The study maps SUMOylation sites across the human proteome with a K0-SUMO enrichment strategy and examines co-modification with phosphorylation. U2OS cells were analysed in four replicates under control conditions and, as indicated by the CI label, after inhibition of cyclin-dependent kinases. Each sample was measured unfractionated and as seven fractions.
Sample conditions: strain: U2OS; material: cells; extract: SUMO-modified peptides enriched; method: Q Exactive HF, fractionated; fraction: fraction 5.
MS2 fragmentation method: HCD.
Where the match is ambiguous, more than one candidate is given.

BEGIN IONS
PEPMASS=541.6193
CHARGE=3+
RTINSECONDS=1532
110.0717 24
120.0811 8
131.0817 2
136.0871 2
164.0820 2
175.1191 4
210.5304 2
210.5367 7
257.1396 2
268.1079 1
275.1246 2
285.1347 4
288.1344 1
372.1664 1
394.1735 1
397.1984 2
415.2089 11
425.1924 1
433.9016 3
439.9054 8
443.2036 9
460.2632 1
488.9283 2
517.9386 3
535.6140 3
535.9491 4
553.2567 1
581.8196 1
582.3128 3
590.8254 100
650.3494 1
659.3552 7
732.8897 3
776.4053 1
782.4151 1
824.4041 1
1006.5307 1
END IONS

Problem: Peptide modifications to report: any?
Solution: Modifications to report: none.

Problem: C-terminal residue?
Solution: R = arginine.

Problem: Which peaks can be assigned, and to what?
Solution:
175.1191: y1
460.2632: y3
590.8254: y10++
659.3552: y11++
439.9054: y11+++
732.8897: y12++
488.9283: y12+++
776.4053: y13++
517.9386: y13+++
443.2036: b4
824.4041: b8
782.4151: y6-NH3
581.8196: y10-H2O++
582.3128: y10-NH3++
650.3494: y11-H2O++
288.1344: b3-H2O
425.1924: b4-H2O
131.0817: a2
415.2089: a4
535.6140: precursor-H2O+++
257.1396: internal FH-CO
285.1347: internal FH
372.1664: internal SFH
110.0717: Imm-H
120.0811: Imm-F
535.9491: precursor-H2O+++ iso1

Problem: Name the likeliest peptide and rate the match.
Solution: ASFHPGLNPLERER [very strong, 99%]